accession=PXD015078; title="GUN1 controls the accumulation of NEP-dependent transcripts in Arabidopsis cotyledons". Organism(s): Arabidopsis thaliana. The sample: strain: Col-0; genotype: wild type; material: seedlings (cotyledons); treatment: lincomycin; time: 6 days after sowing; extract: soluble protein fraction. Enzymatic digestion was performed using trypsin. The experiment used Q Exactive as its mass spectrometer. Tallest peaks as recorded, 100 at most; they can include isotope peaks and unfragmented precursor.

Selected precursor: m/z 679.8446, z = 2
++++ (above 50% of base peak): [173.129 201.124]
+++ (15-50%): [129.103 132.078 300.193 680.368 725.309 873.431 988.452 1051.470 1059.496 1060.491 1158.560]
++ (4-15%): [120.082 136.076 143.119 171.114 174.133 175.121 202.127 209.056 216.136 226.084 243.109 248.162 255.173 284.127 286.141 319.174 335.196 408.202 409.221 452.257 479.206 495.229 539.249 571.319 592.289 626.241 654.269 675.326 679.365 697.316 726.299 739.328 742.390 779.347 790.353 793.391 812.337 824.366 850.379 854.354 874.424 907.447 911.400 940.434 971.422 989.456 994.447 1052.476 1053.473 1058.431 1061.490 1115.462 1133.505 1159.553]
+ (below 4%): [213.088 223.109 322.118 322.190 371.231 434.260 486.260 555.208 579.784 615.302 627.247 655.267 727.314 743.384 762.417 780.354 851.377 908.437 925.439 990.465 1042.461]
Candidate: SLVADMGNHVSKT - 99%
Modified residues: none
Monoisotopic mass: 1357.6660 Da
Mass error: +6.4 ppm
Intensity explained: 51%
Backbone bonds with an ion: 9 of 12
Observed mass: 1357.675 Da
Stretches of unproven order: S1-L2, G7-N8, K12-T13
Fragment annotation: 143.119 internal VA-CO, 171.114 internal VA, 173.129 a2, 174.133 a2 isotope, 201.124 b2, 202.127 b2 isotope, 216.136 internal SK, 248.162 y2, 286.141 internal VAD, 300.193 b3, 335.196 y3, 371.231 b4, 408.202 internal GNHV, 434.260 y4, 486.260 b5, 571.319 y5, 579.784 y11++, 742.390 y7, 873.431 y8, 971.422 y9-NH3, 988.452 y9, 989.456 y9 isotope, 990.465 y9 2nd isotope, 1042.461 y10-NH3, 1059.496 y10, 1060.491 y10 isotope, 1061.490 y10 2nd isotope, 1158.560 y11